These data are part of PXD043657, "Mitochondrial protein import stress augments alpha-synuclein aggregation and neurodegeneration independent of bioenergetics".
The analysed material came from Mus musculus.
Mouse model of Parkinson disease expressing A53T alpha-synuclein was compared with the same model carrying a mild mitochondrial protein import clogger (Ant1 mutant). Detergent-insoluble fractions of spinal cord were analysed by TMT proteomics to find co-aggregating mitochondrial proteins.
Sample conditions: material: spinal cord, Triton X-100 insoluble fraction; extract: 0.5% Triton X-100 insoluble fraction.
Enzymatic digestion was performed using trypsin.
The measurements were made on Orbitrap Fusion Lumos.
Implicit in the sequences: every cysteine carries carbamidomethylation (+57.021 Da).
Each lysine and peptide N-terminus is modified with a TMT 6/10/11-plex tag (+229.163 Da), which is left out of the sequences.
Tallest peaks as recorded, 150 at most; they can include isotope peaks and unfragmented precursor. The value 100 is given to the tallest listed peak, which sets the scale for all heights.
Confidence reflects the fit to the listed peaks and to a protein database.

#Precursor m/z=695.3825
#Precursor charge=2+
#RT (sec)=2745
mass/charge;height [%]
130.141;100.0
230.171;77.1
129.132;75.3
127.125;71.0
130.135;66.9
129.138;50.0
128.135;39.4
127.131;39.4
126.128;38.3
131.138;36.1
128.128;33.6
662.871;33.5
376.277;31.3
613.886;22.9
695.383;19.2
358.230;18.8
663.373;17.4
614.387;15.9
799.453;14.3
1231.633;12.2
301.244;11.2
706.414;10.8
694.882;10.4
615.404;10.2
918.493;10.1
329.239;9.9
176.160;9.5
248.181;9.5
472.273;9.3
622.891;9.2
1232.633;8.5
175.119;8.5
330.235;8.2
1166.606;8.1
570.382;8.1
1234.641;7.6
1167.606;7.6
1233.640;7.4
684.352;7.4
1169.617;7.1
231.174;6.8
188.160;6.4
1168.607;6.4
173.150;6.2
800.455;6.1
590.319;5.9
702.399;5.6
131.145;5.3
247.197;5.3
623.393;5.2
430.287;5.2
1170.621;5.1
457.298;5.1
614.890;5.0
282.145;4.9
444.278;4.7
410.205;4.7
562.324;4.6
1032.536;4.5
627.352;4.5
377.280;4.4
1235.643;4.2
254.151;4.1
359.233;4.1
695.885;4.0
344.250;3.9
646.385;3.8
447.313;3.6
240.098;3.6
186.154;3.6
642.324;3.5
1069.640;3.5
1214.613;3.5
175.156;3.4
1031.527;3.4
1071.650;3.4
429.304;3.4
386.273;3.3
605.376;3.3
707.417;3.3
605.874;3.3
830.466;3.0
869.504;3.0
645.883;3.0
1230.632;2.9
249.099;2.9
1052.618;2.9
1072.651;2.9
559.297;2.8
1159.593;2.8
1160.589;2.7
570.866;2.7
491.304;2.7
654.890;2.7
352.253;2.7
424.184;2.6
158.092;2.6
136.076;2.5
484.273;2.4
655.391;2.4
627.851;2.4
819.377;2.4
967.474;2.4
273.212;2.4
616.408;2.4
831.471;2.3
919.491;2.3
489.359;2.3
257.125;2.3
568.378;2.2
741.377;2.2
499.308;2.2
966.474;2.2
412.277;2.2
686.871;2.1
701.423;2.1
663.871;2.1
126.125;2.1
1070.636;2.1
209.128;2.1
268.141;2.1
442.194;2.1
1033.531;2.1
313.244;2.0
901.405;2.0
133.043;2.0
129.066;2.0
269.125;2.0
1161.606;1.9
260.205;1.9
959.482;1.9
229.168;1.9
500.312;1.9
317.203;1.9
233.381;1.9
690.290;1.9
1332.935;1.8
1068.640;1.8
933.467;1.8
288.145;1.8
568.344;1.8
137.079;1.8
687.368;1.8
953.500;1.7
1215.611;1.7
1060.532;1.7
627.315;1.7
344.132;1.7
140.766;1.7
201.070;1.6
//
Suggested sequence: QNPDGCLK
How sure: firm, 99%
Modified residues: only the fixed ones; Precursor error: +1.2 ppm; Explained intensity: 60%; Cleavages seen: 6 of 7; Source protein: Basement membrane-specific heparan sulfate proteoglycan core protein (Hspg2, Q05793); Protein positions: 916-923; Taxon: Mus musculus; Residues the ladder does not order: P3-D4
Peak annotations: tag reporter (126.125); tag reporter (126.128); tag reporter (127.125); tag reporter (127.131); tag reporter (128.128); tag reporter (128.135); tag reporter (129.132); tag reporter (129.138); tag reporter (130.135); tag reporter (130.141); tag reporter (131.138); tag reporter (131.145); imm C(cam) (133.043); tag ion (230.171); tag ion isotope (231.174); a1 (330.235); b1 (358.230); b1 isotope (359.233); y1 (376.277); y1 isotope (377.280); a2 (444.278); b2 (472.273); y2 (489.359); b4 (684.352); parent-NH3++ (686.871); parent-NH3++ isotope (687.368); parent++ (695.383); parent++ isotope (695.885); y4 (706.414); y4 isotope (707.417); b5 (741.377); b6 (901.405); y6 (918.493); y6 isotope (919.491); y7 (1032.536); y7 isotope (1033.531)